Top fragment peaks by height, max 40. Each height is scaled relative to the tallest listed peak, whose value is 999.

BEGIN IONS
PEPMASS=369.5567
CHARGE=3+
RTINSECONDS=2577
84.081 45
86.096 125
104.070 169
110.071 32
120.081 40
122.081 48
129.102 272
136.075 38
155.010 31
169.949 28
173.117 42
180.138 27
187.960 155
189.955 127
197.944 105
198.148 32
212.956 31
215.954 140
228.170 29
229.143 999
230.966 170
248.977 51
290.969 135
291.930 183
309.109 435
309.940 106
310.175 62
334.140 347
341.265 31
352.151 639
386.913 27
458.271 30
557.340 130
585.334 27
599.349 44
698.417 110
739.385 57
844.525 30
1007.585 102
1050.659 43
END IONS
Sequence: VSREILVKY
ID confidence: 90%
Molecular formula: C51H87N13O14 | Theoretical neutral mass: 1105.6495 Da | Precursor mass error: -1.1 ppm | Cleavages seen: 4 of 8 | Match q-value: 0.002 | Residues the ladder does not order: S2-I5, K8-Y9
What each peak is: 84.081 [imm. K-NH3]; 86.096 [imm. L/I]; 136.075 [imm. Y]; 310.175 [y2]; 557.340 [a5]; 585.334 [b5]; 698.417 [b6]; 1007.585 [y8]

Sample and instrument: Organisms in this study: Homo sapiens and Human immunodeficiency virus 1. Sample details: strain: CD4.221-C*12:02; material: B lymphoblastoid cells; treatment: HIV-1 NL4-3 infection; genotype: virus wild type; time: 3 days post infection; extract: HLA class I peptides (W6/32 immunoprecipitation); fraction: even fraction pool. No protease step here; the peptides were measured undigested. Measured on Q Exactive HF.